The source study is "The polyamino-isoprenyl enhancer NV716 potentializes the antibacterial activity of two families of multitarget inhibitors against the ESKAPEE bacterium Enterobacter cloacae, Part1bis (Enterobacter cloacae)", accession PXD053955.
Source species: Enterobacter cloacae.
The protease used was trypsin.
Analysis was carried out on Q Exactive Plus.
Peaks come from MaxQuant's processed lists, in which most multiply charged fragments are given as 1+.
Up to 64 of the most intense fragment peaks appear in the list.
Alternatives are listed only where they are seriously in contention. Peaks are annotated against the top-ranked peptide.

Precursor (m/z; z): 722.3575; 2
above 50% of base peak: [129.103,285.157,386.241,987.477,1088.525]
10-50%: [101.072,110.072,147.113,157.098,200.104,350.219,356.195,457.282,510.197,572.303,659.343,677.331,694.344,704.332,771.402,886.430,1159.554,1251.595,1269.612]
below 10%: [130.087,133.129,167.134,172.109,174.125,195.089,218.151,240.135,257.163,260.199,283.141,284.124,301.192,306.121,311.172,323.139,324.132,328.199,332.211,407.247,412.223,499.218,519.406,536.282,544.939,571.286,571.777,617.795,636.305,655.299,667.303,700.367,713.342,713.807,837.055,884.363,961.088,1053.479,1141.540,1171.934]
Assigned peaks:
y4	386.241
b3	285.157
y11	1088.525
y10	987.477
a2	129.103
imm. Q	101.072
y9	886.430
y8	771.402
y12	1159.554
y13-H2O	1269.612
y5	457.282
b2	157.098
int QA	200.104
b4	356.195
y6	572.303
y1	147.113
int APA	240.135
int QA-CO	172.109
y2	218.151
y7	700.367
y1-NH3	130.087
int APAA	311.172
int DAP	284.124
a3	257.163
y12-NH3++	571.777
a4	328.199
Sequence: GVQATTDAQDAPAAK - 99%
Calculated mass: 1442.7001 Da; Mass error: +0.2 ppm; Matched intensity: 73%; Source protein: DUF853 domain-containing protein (HWQ14_07560, A0A7H8UCJ9); Location: 424-438; Observed mass: 1442.700 Da; Order not shown by the fragments: G1-V2, P12-A13